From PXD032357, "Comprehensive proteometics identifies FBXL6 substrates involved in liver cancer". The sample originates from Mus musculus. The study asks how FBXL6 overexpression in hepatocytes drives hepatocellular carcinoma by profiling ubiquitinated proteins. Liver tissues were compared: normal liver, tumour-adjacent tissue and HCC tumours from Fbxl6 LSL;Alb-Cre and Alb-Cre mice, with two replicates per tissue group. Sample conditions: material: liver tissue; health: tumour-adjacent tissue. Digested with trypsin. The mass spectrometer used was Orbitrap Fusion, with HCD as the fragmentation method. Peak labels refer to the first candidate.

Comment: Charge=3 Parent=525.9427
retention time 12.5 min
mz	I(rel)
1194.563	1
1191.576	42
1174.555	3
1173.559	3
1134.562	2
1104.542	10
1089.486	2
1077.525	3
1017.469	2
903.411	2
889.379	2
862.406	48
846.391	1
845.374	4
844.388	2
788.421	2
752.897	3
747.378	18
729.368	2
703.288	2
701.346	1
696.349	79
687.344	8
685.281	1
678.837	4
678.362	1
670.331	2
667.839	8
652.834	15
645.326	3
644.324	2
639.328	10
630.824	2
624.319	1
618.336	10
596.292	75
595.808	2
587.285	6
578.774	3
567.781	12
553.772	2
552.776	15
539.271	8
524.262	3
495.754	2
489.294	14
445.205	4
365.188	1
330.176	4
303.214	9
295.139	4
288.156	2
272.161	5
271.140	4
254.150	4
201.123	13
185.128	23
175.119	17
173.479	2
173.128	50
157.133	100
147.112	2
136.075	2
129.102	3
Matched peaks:
y1 175.119
y2 303.214
y3 489.294
y4 618.336
y5 747.378
y6 862.406
y7 1104.542
y7²⁺ 552.776
y8 1191.576
y8²⁺ 596.292
y9²⁺ 652.834
y10²⁺ 696.349
y11²⁺ 752.897
b2 185.128
b3 272.161
y5-H2O 729.368
y5-H2O²⁺ 365.188
y6-H2O 844.388
y6-NH3 845.374
y8-H2O 1173.559
y8-NH3 1174.555
y8-H2O²⁺ 587.285
y9-NH3²⁺ 644.324
y10-H2O²⁺ 687.344
b3-H2O 254.150
a2 157.133
int. IS-CO 173.128
int. IS 201.123
int. SIS 288.156
int. SK(+114.04) 330.176
int. SK(+114.04)D 445.205
Rank 1: AISISK(+114.04)DEEWKR [almost certain]
Mods: a diglycine remnant of ubiquitin on K6
Calculated monoisotopic mass: 1574.8053 Da
Mass error: +0.6 ppm
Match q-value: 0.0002
Order taken from the database: none